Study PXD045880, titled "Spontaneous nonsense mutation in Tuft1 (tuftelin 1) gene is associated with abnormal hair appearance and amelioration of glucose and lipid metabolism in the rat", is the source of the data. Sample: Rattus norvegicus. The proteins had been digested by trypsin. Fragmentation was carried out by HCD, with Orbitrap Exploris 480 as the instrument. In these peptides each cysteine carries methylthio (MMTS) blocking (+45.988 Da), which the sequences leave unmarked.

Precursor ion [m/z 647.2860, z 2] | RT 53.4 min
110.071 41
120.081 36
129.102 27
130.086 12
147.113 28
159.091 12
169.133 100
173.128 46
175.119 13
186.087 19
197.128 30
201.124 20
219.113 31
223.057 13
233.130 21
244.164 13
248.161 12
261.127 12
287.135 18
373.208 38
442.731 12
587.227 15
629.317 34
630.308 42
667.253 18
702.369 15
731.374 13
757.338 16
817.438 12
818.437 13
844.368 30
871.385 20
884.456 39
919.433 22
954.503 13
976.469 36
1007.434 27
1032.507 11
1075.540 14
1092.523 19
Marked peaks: 147.113: y1+ +K | 587.227: y5+ | 757.338: y7+ +GI | 844.368: y8+ +S | 1007.434: y9+ +Y | 287.135: b3+ +TGQ | 129.102: y1-H2O+ | 130.086: y1-NH3+ | 201.124: y2-NH3+
Interpretation: TGQYSGIYGCAK
Confidence: 0.90
Calculated monoisotopic mass: 1292.5529 Da
Matched intensity: 20%
Bonds covered: 5 of 11
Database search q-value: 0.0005
Protein: Mitochondrial adenyl nucleotide antiporter SLC25A24 (Slc25a24, B1WC67)
Position in protein: 319-330
Precursor neutral mass: 1292.557 Da
Order taken from the database: T1-Q3, G6-I7, Y8-A11